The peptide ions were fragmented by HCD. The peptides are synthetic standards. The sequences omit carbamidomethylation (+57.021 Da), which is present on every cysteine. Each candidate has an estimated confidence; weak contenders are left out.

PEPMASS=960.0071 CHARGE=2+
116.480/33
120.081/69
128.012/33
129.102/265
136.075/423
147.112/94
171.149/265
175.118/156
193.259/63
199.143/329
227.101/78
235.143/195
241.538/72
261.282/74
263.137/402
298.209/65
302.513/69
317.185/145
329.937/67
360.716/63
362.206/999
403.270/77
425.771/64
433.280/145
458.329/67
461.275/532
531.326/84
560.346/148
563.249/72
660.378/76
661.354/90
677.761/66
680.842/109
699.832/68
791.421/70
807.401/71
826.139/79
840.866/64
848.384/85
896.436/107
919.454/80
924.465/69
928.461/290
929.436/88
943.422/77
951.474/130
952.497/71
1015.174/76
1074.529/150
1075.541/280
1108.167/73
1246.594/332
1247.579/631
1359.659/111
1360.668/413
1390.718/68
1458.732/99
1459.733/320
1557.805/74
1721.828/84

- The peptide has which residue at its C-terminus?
  Lysine (K)

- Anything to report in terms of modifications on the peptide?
  No modification to report.

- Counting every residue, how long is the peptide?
  18 residues long.

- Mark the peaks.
  129.10: y(1)-18
136.08: immonium Y
147.11: y(1)
171.15: a(2)
199.14: b(2)
362.21: b(3)
403.27: y(4)
433.28: a(4)
461.28: b(4)
531.33: y(5)
560.35: b(5)
660.38: y(6)
1074.53: y(10)
1246.59: y(12)
1359.66: y(13)
1458.73: y(14)
1557.81: y(15)

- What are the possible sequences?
  VVYVVIGDGVEEEQGAKK
Certainty: 99%

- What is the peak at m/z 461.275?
  The signal at m/z 461.275 is annotated b(4): the first 4 residues (VVYV), charge 1+.

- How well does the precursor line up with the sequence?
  -2.7 ppm, based on a calculated m/z of 960.0097.

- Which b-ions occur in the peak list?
  b2, b3, b4 and b5.